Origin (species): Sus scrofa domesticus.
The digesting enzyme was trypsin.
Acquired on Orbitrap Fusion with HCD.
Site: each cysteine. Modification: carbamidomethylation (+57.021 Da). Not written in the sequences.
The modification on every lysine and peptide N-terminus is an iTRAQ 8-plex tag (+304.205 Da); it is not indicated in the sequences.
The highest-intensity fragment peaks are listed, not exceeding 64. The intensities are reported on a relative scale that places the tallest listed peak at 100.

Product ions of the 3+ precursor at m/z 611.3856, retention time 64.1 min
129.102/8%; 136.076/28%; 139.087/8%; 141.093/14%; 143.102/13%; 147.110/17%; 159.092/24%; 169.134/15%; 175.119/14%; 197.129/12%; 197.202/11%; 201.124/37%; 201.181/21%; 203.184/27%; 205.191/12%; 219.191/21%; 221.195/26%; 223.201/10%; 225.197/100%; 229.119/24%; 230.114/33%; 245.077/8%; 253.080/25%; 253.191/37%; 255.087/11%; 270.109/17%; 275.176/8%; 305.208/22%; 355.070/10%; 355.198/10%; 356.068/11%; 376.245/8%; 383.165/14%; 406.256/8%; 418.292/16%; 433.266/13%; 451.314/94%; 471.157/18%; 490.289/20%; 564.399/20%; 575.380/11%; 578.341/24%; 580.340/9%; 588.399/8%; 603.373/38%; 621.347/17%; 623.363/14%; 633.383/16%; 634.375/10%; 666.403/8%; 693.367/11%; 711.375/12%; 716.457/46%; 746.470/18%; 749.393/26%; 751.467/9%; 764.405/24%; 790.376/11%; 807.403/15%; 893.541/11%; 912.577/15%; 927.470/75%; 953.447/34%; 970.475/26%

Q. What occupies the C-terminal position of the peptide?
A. Lysine, symbol K.

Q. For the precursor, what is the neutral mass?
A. By the relation M = (m/z − 1.00728) × 3, M is 1831.135 Da.

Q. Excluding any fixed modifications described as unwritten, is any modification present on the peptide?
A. No reportable modification.

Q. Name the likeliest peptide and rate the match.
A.
  QGLLPVLENLK (very high, 99%)

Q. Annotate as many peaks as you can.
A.
b1: 433.266
y1: 451.314
b2: 490.289
y2: 564.399
a3: 575.380
b3: 603.373
b4: 716.457
b6: 912.577